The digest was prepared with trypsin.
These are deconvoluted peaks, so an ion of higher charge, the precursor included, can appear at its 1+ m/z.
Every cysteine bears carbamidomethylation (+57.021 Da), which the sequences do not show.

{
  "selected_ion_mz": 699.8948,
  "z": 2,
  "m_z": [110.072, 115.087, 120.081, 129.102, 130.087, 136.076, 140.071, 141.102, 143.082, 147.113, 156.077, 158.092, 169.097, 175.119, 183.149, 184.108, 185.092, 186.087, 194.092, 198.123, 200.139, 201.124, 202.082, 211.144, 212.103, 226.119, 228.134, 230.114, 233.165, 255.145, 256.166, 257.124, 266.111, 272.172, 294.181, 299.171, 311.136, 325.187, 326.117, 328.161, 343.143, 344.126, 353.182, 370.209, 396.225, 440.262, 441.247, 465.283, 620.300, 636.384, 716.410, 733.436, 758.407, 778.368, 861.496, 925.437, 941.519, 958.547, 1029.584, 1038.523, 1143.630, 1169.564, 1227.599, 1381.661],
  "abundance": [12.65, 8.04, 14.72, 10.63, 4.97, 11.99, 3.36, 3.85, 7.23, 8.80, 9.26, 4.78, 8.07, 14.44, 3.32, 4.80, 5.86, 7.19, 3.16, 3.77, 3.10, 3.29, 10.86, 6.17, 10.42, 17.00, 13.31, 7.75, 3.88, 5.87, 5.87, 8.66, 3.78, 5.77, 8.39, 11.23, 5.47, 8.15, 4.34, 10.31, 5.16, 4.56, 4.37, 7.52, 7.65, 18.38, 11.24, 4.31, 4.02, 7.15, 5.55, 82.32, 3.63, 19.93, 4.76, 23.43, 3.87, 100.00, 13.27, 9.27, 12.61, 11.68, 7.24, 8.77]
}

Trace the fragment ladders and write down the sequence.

The 2+ precursor ion, m/z 699.8948, has neutral mass 1397.775 Da.

y series, read from the C-terminus, starting from water plus a proton (19.018):
y1 175.119: +156.101 = R
y2 272.172: +97.053 = P
y4 440.262: +168.090 = a gap that fits A + P (order open)
y6 636.384: +196.122 = a gap that fits P + V (order open)
y7 733.436: +97.052 = P
y8 861.496: +128.060 = Q
y9 958.547: +97.051 = P
y10 1029.584: +71.037 = A
y11 1143.630: +114.046 = N
The last y ion falls 255.15 short of MH+, which corresponds to a gap that fits R + V (order open)

b ladder (N-terminus first), start = proton (1.007):
b2 143.082: +142.075 = perhaps A + A
b3 256.166: +113.084 = L/I
b4 370.209: +114.043 = N
b5 441.247: +71.038 = A

Combined: [gap 142.075]LNAPQP[gap 196.122][gap 168.090]PR. These steps give only the mass of each gap. Mass does not tell L from I, so L stands for either.

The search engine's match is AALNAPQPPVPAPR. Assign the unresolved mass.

AA weighs 142.074, for the gap of 142.075.
PV weighs 196.121, for the gap of 196.122.
PA weighs 168.090, for the gap of 168.090.
The peptide's calculated mass is 1397.778 Da.

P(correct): 0.99
What each peak is:
a2 115.09
internal AP-CO 141.10
b2 143.08
y1-NH3 158.09
internal AP 169.10
y1 175.12
internal NA 186.09
internal PQ-CO 198.12
internal LN-CO 200.14
internal PQ 226.12
internal LN 228.13
y2-NH3 255.15
b3 256.17
y2 272.17
internal PPV 294.18
internal ALN 299.17
b4-NH3 353.18
b4 370.21
internal LNAP 396.23
y4 440.26
b5 441.25
y6 636.38
y7-NH3 716.41
y7 733.44
y8 861.50
b10-H2O 941.52
y9 958.55
y10 1029.58
y11 1143.63